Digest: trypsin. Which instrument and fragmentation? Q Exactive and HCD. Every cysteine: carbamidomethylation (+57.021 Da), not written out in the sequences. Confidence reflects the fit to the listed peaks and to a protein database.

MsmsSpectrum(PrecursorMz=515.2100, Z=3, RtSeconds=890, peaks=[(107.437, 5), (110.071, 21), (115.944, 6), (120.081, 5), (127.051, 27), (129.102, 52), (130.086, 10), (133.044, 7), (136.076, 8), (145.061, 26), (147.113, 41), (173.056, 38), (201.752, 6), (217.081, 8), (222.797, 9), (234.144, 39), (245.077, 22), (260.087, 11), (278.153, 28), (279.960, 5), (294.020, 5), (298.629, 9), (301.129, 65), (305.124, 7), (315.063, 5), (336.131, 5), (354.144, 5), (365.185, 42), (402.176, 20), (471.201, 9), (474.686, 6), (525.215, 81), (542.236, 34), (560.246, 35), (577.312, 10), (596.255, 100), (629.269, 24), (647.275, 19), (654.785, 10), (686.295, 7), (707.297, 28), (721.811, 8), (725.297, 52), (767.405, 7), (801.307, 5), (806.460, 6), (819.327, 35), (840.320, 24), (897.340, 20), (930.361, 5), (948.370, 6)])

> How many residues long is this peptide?
Number of residues: 14.

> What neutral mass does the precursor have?
Neutral mass: 1542.608 Da; formula: (m/z − 1.00728) × 3.

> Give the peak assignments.
Imm-H at 110.071 | int. SG-H2O at 127.051 | y1-H2O at 129.102 | y1-NH3 at 130.086 | Imm-C(cam) at 133.044 | Imm-Y at 136.076 | int. SG at 145.061 | y1 at 147.113 | int. GD at 173.056 | int. DE-CO at 217.081 | int. DE at 245.077 | int. SGD at 260.087 | y2 at 278.153 | y5²⁺ at 298.629 | b2 at 301.129 | y6-H2O²⁺ at 354.144 | y3 at 365.185 | b3 at 402.176 | b4-H2O at 471.201 | b9²⁺ at 474.686 | y4 at 525.215 | b5-H2O at 542.236 | b5 at 560.246 | y5 at 596.255 | b6-H2O at 629.269 | b6 at 647.275 | b7-H2O at 686.295 | y6 at 725.297 | b8-H2O at 801.307 | b8 at 819.327 | y7 at 840.320 | y8 at 897.340 | b9-H2O at 930.361 | b9 at 948.370

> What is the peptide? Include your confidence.
#1 YHTSASGDEACSMK (high, 98%)

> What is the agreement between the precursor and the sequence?
We calculate m/z 515.2099, so the error is +0.2 ppm.

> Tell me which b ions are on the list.
b2, b3, b5, b6, b8 and b9.

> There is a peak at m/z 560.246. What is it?
m/z: 560.246 | Ion: b5 | Description: the first 5 residues (YHTSA), charge 1+